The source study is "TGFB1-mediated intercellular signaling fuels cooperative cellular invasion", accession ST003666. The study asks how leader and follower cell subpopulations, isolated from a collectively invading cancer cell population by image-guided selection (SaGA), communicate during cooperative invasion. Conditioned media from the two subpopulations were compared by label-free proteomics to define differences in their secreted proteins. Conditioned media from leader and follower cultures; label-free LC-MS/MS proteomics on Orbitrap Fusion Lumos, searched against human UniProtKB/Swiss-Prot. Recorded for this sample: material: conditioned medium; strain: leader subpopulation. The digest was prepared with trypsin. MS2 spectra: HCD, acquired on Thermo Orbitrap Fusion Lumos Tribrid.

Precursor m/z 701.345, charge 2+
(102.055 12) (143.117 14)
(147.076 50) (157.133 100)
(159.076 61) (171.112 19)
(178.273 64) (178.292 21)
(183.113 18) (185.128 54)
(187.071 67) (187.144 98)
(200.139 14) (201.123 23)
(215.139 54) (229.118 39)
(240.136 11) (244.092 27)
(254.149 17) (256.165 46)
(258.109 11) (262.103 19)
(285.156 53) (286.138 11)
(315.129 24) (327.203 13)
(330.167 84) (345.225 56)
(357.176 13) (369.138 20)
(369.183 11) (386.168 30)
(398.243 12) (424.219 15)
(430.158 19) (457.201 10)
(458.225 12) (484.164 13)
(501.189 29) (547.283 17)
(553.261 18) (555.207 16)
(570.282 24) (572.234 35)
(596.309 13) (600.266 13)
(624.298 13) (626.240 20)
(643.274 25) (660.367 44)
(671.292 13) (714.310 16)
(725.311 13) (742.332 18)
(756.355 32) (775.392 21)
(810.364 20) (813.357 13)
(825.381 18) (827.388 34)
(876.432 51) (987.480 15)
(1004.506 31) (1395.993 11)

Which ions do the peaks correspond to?
- 147.076: y2 +AG
- 262.103: y3 +D
- 185.128: b2 +AI
- 256.165: b3 +A
- 327.203: b4 +A
- 570.282: b6 +NE
- 756.355: b8 +AD
- 827.388: b9 +A
- 244.092: y3-18
- 357.176: y4-18
- 458.225: y5-18
- 424.219: b5-17
- 553.261: b6-17
- 624.298: b7-17
- 810.364: b9-17
- 157.133: a2
- 258.109: int ADA
- 286.138: int DAV
- 315.129: int ANE
- 330.167: int TLD
- 386.168: int AANE
- 430.158: int NEAD
- 102.055: imm E

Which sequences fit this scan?
AIAANEADAVTLDAG, 99%